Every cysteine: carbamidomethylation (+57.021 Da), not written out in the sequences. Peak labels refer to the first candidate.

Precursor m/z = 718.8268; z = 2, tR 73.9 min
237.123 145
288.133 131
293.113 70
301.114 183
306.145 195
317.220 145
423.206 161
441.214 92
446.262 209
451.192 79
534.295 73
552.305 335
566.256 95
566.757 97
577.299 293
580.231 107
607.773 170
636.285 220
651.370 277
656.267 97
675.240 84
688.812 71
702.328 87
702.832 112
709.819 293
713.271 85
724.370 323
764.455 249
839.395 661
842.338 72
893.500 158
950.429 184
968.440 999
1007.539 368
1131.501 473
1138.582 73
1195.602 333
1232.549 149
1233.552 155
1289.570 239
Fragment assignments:
  317.220 y3
  446.262 y4
  577.299 y5
  724.370 y6
  839.395 y7
  968.440 y8
  1131.501 y9
  566.256 y9^2
  1232.549 y10
  1289.570 y11
  306.145 b3
  713.271 b6
  950.429 y8-H2O
  607.773 y10-H2O^2
  636.285 y11-H2O^2
  288.133 b3-H2O
  451.192 b4-H2O
  842.338 b7-H2O
  709.819 precursor-H2O^2
  293.113 int YE
  566.757 y9^2 iso1
  1233.552 y10 iso1
Leading candidate: FGTYEDFMEGLK [99%]
Molecular formula: C66H93N13O21S
Calculated monoisotopic mass: 1435.6330 Da
Precursor mass error: +4.2 ppm
Intensity explained: 64%
Measured neutral mass: 1435.639 Da
Cleavage: one end was not made by the enzyme
Stretches of unproven order: G10-K12

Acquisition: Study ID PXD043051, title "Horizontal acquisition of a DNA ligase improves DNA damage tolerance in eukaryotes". Sample: Adineta vaga. Bdelloid rotifer Adineta vaga was exposed to X-ray radiation and its soluble proteome was compared with non-irradiated animals at several times after irradiation. The aim was to find proteins induced by ionizing radiation, such as a horizontally acquired DNA ligase. Conditions of this sample: material: whole animal soluble protein extract. The protease here was trypsin. The spectra were recorded on timsTOF Pro.